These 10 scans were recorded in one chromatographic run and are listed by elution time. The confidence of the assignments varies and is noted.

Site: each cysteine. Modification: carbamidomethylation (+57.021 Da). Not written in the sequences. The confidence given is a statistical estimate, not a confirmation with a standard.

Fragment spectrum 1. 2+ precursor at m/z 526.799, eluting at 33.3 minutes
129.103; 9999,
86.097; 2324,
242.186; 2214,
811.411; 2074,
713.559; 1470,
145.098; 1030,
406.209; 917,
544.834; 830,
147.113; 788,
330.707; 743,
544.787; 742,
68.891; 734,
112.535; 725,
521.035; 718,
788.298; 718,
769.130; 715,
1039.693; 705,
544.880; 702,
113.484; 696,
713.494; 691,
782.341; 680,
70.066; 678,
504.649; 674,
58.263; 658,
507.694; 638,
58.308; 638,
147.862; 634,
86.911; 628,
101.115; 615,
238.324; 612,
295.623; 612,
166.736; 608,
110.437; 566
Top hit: unidentified

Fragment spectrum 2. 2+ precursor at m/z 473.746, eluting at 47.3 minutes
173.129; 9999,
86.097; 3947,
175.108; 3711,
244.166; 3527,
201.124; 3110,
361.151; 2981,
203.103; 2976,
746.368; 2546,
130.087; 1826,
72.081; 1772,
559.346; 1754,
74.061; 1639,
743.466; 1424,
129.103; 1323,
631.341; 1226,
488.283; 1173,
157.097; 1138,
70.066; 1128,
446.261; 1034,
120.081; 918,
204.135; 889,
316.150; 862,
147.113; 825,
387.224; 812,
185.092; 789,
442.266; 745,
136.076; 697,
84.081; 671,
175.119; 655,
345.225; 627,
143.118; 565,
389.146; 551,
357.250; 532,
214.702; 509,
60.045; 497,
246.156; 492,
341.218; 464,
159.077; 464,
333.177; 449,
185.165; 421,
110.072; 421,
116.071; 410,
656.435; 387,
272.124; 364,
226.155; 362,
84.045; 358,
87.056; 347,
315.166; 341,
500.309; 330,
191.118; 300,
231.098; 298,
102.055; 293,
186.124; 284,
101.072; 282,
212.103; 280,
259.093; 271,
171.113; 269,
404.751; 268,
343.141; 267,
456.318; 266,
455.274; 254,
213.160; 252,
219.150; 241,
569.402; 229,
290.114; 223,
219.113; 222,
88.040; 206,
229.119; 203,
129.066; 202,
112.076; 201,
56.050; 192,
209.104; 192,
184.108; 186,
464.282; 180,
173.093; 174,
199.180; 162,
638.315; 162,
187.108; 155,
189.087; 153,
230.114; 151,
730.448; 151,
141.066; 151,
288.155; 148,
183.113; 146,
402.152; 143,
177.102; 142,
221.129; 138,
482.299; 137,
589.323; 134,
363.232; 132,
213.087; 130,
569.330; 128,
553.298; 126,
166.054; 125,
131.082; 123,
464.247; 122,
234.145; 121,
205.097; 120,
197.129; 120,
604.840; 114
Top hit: no confident match
Some peaks fit a peptide that may have been co-isolated: TTSSLVIPK (2+), giving y1 = 147.113 | b2 = 203.103 | y2 = 244.166 | y3 = 357.250 | y4 = 456.318 | y5 = 569.402 | b6 = 589.323 | y6 = 656.435 | y7 = 743.466

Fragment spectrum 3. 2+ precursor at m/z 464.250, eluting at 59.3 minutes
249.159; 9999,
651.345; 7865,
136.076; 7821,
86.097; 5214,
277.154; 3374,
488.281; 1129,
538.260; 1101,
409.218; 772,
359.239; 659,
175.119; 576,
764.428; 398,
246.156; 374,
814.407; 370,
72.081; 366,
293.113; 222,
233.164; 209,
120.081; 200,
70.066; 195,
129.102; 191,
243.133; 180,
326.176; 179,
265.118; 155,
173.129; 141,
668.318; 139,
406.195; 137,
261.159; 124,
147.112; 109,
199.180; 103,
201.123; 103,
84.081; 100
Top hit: YLYEIAR (uncertain); alternatively LYLEYAR (uncertain)
More than one sequence is compatible with the scan.
Interpreted peaks for the first candidate: y1 = 175.119 | y2 = 246.156 | y3 = 359.239 | y4 = 488.281 | y5 = 651.345 | y5^2 = 326.176 | y6 = 764.428 | b2 = 277.154 | a2 = 249.159 | internal EI = 243.133 | internal YE-CO = 265.118 | internal YE = 293.113 | internal LYE = 406.195 | imm. L/I = 86.097 | imm. Y = 136.076

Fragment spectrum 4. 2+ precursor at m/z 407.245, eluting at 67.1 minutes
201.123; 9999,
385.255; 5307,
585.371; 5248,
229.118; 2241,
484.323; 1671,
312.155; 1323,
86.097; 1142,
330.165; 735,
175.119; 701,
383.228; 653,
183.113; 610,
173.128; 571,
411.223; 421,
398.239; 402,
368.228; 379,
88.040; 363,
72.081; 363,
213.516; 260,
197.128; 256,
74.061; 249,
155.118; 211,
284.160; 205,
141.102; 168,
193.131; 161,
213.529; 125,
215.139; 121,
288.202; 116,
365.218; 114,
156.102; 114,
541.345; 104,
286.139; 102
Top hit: DLTVPLR (probable)
Interpreted peaks: y1 = 175.119 | y2 = 288.202 | y3 = 385.255 | y4 = 484.323 | y5 = 585.371 | b2 = 229.118 | b3 = 330.165 | y3-NH3 = 368.228 | b3-H2O = 312.155 | b4-H2O = 411.223 | a1 = 88.040 | a2 = 201.123 | p-H2O^2 = 398.239 | internal VP = 197.128 | internal LT = 215.139 | imm. V = 72.081 | imm. T = 74.061 | imm. L/I = 86.097

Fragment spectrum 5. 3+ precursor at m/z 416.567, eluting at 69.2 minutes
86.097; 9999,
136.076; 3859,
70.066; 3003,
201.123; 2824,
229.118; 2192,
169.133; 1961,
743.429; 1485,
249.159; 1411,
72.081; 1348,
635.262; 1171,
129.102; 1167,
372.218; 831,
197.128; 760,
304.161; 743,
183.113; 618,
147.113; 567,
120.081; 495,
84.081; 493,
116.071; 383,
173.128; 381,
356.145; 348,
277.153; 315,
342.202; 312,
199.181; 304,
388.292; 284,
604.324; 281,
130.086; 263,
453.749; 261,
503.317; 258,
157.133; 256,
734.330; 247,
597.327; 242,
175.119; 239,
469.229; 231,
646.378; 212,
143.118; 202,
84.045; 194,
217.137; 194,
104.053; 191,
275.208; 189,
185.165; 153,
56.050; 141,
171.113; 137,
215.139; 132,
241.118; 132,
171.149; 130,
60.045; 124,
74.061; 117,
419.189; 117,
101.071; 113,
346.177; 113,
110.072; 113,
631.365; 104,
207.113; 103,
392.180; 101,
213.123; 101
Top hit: no reliable match

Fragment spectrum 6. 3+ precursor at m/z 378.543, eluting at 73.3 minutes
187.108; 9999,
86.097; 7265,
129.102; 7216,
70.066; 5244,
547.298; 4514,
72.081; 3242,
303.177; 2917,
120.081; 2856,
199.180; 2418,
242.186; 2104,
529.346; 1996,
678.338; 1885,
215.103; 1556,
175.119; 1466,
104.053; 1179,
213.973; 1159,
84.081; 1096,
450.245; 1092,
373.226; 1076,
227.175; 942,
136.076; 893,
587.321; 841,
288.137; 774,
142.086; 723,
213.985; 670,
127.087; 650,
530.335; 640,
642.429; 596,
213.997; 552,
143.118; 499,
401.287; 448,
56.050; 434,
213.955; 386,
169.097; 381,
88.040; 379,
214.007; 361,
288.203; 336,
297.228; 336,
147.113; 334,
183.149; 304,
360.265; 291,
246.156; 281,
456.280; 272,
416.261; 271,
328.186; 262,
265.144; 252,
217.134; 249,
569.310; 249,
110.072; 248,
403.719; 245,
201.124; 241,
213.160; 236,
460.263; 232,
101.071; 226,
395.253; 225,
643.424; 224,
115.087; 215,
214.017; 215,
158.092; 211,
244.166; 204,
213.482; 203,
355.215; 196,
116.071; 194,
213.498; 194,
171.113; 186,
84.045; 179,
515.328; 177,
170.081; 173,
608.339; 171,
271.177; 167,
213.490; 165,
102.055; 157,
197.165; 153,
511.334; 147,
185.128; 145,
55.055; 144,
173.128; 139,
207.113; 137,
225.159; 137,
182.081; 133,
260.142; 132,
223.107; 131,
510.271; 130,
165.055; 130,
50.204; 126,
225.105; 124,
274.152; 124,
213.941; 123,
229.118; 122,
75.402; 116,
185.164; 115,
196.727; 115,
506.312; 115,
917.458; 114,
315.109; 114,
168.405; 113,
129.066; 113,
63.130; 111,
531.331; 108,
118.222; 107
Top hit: no confident match

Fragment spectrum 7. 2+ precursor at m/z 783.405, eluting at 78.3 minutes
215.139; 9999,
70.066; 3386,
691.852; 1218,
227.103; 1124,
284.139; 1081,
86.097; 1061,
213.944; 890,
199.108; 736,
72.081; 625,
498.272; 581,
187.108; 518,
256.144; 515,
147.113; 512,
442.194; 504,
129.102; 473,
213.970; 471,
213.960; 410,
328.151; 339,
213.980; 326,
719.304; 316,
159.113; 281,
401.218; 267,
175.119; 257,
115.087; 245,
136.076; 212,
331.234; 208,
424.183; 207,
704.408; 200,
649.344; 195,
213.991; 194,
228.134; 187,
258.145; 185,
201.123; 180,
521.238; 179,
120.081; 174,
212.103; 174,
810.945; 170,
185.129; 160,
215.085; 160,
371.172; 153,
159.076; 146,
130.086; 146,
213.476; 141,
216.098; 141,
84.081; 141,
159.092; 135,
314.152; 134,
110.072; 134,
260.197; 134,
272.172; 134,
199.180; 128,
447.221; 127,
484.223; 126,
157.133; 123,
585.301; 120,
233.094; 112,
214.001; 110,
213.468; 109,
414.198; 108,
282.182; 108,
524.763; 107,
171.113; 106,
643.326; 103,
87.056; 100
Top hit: unidentified

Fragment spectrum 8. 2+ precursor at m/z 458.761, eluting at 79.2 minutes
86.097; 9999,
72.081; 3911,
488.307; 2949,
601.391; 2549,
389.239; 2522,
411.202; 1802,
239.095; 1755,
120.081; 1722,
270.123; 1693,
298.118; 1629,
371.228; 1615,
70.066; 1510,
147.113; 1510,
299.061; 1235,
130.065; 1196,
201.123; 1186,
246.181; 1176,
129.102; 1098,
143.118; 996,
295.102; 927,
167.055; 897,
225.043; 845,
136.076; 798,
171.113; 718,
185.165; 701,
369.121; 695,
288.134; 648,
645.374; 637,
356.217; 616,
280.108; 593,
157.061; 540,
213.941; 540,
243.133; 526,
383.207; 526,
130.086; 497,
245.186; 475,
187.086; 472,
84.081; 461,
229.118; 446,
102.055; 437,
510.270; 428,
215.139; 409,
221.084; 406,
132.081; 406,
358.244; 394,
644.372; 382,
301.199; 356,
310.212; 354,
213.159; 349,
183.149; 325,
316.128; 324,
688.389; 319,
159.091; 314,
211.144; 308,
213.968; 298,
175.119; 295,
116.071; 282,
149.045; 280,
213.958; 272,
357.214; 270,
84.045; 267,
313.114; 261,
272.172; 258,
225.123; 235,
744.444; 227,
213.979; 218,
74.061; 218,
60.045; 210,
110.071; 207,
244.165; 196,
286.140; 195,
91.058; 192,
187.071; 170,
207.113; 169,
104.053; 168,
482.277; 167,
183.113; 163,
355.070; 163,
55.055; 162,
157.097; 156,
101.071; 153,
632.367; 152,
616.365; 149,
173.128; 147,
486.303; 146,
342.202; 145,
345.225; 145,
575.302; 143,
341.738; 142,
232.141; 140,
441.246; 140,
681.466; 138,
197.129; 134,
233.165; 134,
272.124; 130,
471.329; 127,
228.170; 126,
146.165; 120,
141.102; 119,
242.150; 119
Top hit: unknown

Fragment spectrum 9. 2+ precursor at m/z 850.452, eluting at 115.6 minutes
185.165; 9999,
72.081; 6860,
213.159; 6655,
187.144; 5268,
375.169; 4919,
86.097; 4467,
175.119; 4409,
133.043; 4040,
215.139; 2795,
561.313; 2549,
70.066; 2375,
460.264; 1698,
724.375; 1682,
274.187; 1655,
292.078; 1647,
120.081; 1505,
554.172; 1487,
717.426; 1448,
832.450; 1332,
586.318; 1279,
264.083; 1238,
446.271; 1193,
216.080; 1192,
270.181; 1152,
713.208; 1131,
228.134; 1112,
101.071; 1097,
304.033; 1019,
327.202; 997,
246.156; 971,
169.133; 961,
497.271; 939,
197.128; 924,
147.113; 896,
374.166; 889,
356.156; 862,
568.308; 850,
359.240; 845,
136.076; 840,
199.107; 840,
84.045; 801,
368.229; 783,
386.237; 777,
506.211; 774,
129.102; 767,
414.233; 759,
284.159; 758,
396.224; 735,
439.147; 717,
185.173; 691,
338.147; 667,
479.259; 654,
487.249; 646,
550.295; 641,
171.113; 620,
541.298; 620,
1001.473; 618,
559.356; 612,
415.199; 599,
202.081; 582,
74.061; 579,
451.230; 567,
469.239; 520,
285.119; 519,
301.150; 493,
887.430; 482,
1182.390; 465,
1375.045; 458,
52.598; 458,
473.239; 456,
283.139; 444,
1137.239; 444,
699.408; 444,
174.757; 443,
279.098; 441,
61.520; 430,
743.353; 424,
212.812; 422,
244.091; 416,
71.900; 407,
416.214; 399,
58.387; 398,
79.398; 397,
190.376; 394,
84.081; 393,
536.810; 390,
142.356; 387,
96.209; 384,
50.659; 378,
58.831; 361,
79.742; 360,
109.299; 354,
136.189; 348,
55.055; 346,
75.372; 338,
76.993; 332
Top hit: no confident match
Some peaks fit a peptide that may have been co-isolated: VLGGSTALNYYTWVR (2+), giving y1 = 175.119 | b2 = 213.159 | b3 = 270.181 | y2 = 274.187 | b4 = 327.202 | b5 = 414.233 | y3 = 460.264 | y4 = 561.313 | b7 = 586.318 | b8 = 699.408 | y5 = 724.375

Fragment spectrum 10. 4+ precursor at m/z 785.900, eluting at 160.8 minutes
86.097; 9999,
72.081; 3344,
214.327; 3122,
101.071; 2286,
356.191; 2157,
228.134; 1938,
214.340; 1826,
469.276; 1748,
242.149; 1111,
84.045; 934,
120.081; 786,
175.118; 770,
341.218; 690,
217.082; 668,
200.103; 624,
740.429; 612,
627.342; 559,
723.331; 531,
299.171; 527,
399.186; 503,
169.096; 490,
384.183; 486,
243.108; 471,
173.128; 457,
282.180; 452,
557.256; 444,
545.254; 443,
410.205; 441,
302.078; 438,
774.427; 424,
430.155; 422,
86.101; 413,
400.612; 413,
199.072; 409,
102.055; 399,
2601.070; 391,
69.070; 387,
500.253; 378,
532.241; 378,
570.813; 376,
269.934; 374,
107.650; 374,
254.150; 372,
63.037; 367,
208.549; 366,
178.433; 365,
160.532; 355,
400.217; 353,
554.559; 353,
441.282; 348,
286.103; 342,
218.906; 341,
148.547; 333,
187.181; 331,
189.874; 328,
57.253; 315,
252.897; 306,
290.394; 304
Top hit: no peptide assigned

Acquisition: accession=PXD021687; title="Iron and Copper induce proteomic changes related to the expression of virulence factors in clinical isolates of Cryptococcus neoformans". The material is from Cryptococcus neoformans VNI. The sample: strain: clinical isolate 2807 (VNI); material: cytoplasmic protein extract of yeast cells; medium: minimal medium. Protein digestion was performed with trypsin. Which instrument? Q Exactive HF.